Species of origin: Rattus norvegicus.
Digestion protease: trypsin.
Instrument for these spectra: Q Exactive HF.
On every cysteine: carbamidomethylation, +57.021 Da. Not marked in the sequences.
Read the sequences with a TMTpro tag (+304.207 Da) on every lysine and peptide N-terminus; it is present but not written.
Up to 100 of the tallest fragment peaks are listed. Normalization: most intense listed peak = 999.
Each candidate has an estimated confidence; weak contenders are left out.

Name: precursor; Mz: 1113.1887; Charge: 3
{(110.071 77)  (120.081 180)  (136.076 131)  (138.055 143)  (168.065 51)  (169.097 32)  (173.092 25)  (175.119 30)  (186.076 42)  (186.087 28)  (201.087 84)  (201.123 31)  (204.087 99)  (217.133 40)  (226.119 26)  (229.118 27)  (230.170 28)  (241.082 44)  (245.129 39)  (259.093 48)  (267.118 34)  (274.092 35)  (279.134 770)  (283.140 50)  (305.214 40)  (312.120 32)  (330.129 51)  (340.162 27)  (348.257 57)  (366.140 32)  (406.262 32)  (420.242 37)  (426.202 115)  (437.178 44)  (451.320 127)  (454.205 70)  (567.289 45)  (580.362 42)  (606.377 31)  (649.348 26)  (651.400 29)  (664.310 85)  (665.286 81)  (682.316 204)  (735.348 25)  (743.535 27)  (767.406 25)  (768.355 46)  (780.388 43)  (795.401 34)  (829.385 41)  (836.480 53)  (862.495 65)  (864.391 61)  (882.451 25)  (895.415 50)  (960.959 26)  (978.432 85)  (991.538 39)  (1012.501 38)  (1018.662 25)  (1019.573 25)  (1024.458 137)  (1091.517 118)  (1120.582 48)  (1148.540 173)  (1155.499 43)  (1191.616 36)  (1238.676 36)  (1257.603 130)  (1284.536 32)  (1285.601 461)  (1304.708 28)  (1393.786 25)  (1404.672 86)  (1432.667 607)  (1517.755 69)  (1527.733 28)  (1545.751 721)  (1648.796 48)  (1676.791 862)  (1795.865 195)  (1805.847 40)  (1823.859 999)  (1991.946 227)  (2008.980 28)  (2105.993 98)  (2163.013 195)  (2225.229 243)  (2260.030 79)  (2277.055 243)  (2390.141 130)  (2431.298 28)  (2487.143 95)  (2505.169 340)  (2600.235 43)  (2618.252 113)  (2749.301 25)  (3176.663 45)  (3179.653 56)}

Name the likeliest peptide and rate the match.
{"DEDAENLGHFIMFPANGNIDLMYFPY": 0.99}

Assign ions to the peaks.
279.134 [y2], 426.202 [y3], 420.242 [b1], 664.310 [b3], 735.348 [b4], 864.391 [b5], 978.432 [b6], 1091.517 [b7], 1148.540 [b8], 1285.601 [b9], 1432.667 [b10], 1545.751 [b11], 1676.791 [b12], 1823.859 [b13], 960.959 [b14++], 1991.946 [b15], 2105.993 [b16], 2163.013 [b17], 2277.055 [b18], 2390.141 [b19], 2505.169 [b20], 2618.252 [b21], 2749.301 [b22], 1527.733 [b11-H2O], 1805.847 [b13-H2O], 2260.030 [b18-NH3], 2487.143 [b20-H2O], 2600.235 [b21-H2O], 1257.603 [a9], 1404.672 [a10], 1517.755 [a11], 1648.796 [a12], 1795.865 [a13], 169.097 [int. PA], 173.092 [int. AE-CO], 186.087 [int. AN], 201.087 [int. AE], 201.123 [int. ID-CO], 217.133 [int. FP-CO], 229.118 [int. ID], 245.129 [int. FP], 283.140 [int. PAN], 340.162 [int. PANG], 454.205 [int. PANGN], 567.289 [int. PANGNI], 110.071 [immonium H], 120.081 [immonium F], 136.076 [immonium Y], 305.214 [tag ion]

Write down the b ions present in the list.
b1, b3, b4, b5, b6, b7, b8, b9, b10, b11, b12, b13, b14, b15, b16, b17, b18, b19, b20, b21 and b22.